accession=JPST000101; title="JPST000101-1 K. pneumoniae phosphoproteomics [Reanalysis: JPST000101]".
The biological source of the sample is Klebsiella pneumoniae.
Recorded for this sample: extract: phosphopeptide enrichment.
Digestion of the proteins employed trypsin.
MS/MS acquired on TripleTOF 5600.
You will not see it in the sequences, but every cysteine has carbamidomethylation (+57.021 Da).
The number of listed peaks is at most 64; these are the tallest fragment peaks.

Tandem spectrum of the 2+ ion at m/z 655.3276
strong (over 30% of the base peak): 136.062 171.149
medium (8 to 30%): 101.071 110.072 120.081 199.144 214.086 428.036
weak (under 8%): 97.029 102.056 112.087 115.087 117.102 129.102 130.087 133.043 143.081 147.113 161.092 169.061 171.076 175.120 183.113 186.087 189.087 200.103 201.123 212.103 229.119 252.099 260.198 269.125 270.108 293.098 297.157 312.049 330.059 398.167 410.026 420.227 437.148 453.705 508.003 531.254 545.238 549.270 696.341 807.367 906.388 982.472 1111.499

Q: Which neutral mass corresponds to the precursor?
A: Multiplying (m/z − 1.00728) by 2 gives a neutral mass of 1308.641 Da.

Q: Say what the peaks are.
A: y_1 = 147.113; y_2 = 260.198; y_3 = 420.227; y_4 = 549.270; y_5 = 696.341; y_8 = 982.472; y_9 = 1111.499; b_2 = 199.144; y_1-H2O = 129.102; y_1-NH3 = 130.087; y_4-H2O = 531.254; y_6-NH3 = 807.367; a_2 = 171.149; internal-FEC = 437.148; imm(Q) = 101.071; imm(E) = 102.056; imm(F) = 120.081; imm(C(cam)) = 133.043

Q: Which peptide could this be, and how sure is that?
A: VVEGTQFECLK (0.99)

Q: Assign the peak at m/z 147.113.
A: The ion y_1 gives the peak at m/z 147.113; it corresponds to the last residue (K), charge 1+.